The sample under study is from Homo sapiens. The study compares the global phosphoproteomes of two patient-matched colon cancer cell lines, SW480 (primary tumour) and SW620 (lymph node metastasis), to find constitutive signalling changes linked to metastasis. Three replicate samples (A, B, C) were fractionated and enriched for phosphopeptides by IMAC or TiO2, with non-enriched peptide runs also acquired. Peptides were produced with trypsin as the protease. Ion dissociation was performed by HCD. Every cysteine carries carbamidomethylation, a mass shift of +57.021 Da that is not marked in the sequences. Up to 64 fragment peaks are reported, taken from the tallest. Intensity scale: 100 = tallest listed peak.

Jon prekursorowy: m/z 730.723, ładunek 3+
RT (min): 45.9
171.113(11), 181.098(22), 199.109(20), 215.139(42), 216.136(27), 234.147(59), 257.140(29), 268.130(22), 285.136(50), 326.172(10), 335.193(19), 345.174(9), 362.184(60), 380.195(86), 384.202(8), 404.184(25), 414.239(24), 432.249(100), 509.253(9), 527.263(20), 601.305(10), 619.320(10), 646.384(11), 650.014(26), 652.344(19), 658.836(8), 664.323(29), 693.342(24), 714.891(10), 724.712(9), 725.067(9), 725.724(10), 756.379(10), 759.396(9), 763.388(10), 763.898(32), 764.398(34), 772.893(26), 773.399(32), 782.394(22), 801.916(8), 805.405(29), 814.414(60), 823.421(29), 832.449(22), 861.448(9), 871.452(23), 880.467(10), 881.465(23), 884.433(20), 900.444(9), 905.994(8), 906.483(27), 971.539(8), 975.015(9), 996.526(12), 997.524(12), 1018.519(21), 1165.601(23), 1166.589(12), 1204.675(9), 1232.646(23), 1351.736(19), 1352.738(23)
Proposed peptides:
  EIHFHVHRYPIDTLPTSK (99%)
Modifications: none
Elemental formula: C101H152N28O27
Explained intensity: 68%
Source protein: Lysocardiolipin acyltransferase 1 (LCLAT1, Q6UWP7)
Protein positions: 280-297
Protein's organism: Homo sapiens
Order not shown by the fragments: E1-I2, R8-Y9, I11-D12, S17-K18
Explained peaks: {"internal PT-CO": 171.113, "internal PT-H2O": 181.098, "internal PT": 199.109, "a2": 215.139, "y2-H2O": 216.136, "y2": 234.147, "internal HF-CO": 257.140, "internal HF": 285.136, "internal PID": 326.172, "y3": 335.193, "b3-H2O": 362.184, "b3": 380.195, "internal FHV": 384.202, "y4-H2O": 414.239, "y4": 432.249, "b4-H2O": 509.253, "b4": 527.263, "b9-H2O^2": 601.305, "y6": 646.384, "y16^3": 650.014, "b10^2": 658.836, "b5": 664.323, "p-H2O^3": 724.712, "b6": 763.388, "b12-H2O^2": 763.898, "b12-H2O^2+i": 764.398, "b12^2": 772.893, "b12^2+i": 773.399, "b13-H2O^2": 814.414, "b13^2": 823.421, "y14^2": 832.449, "b14-NH3^2": 871.452, "b7": 900.444, "y15^2": 905.994, "y9": 971.539}